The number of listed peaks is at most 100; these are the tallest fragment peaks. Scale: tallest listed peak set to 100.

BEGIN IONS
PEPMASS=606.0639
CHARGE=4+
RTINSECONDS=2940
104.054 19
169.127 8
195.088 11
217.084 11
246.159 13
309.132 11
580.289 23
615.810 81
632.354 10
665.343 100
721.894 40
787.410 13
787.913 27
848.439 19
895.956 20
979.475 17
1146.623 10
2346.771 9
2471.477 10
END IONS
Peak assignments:
y2+ 246.159
y10++ 580.289
y11++ 615.810
y12++ 665.343
y13++ 721.894
y14++ 787.410
b2+ 195.088
b3+ 309.132
b6+ 632.354
b8+ 848.439
b9+ 979.475
internal-SE 217.084
imm(M) 104.054
Top hit: GHNPLLSEMIVAAARELEDEAR (high, 90%)
PTMs: none | Calculated monoisotopic mass: 2420.2118 Da | Mass error: +6.1 ppm | Bond coverage: 9 of 21 | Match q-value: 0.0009 | Source protein: Carbon monoxide dehydrogenase (SAMN02745219_00981, A0A1M6DNC7) | Location: 283-304 | Neutral mass: 2420.226 Da | Peptide ends: one end was not made by the enzyme

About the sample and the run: The sample is from Desulfofundulus sp. TPOSR. Conditions of this sample: strain: TPOSR (DSM 110707); genome: GCF_011393055.1; material: cells; treatment: methanol (20 mM) as electron donor; time: mid-exponential phase. The protease used was trypsin. MS/MS on Orbitrap Exploris 480, fragmentation by HCD.